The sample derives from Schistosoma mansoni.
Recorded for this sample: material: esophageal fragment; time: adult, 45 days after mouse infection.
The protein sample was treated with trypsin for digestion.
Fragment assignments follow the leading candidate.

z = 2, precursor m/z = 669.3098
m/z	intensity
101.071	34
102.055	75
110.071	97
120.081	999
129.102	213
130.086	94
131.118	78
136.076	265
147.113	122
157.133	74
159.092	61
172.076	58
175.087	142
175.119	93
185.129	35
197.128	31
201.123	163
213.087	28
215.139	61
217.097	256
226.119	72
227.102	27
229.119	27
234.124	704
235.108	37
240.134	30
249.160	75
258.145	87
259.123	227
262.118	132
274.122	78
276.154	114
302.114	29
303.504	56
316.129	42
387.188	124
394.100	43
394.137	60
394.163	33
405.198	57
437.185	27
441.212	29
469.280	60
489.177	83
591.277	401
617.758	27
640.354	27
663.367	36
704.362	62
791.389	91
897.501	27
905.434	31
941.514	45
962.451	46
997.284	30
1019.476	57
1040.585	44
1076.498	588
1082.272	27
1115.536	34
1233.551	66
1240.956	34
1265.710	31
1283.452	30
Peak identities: 147.113 -> y1 +K, 276.154 -> y2 +E, 405.198 -> y3 +E, 591.277 -> y4 +W, 704.362 -> y5 +L, 791.389 -> y6 +S, 905.434 -> y7 +N, 962.451 -> y8 +G, 1019.476 -> y9 +G, 1076.498 -> y10 +G, 262.118 -> b2 +NF, 129.102 -> y1-H2O, 130.086 -> y1-NH3, 258.145 -> y2-H2O, 387.188 -> y3-H2O, 302.114 -> b3-NH3, 234.124 -> a2, 201.123 -> int. SL, 316.129 -> int. WE, 102.055 -> immonium E, 120.081 -> immonium F, 159.092 -> immonium W
Sequence: NFGGGNSLWEEK [0.99]
Molecular formula: C59H84N16O20
Theoretical neutral mass: 1336.6048 Da
Backbone bonds with an ion: 10 of 11
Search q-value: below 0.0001
Protein's organism: Schistosoma mansoni
Measured neutral mass: 1336.605 Da